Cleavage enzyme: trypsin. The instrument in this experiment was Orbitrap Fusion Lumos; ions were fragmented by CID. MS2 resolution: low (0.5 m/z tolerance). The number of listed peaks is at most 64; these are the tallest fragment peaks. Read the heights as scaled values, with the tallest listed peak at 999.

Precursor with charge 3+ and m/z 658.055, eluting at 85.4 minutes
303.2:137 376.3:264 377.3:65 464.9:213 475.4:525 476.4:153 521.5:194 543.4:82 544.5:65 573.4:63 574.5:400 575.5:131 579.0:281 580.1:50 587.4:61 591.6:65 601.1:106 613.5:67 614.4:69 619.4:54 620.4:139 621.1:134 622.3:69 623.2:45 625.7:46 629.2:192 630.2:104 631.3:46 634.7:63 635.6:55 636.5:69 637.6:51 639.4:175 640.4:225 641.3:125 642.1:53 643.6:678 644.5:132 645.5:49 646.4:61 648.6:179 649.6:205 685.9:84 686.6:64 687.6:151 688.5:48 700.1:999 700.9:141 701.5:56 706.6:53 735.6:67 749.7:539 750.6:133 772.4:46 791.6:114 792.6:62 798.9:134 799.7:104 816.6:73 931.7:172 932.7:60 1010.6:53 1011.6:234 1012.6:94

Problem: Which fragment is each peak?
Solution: 376.3 y1 +K[TMT6plex], 475.4 y2 +V, 574.5 y3 +V, 687.6 y4 +L, 816.6 y5 +E, 931.7 y6 +D, 591.6 y8++ +HL, 791.6 b5, 464.9 b6++ +H, 521.5 b7++ +L, 579.0 b8++ +D, 643.6 b9++ +E, 700.1 b10++ +L, 749.7 b11++ +V, 798.9 b12++ +V, 377.3 y1 iso1, 476.4 y2 iso1, 575.5 y3 iso1, 688.5 y4 iso1, 792.6 b5 iso1, 932.7 y6 iso1

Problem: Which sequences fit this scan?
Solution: [TMT6plex]-AYVLDHLDELVVK[TMT6plex] [0.99]

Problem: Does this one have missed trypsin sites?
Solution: Zero.

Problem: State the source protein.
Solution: Circularly permuted ATP-grasp type 2 domain-containing protein (Synpcc7942_1032, Q31PF7), residues 359 to 371; number of other genes with the same peptide: 1.

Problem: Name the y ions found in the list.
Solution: y1, y2, y3, y4, y5, y6 and y8.

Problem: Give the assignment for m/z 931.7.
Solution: The m/z 931.7 peak is y6, meaning the last 6 residues (DELVVK), charge 1+.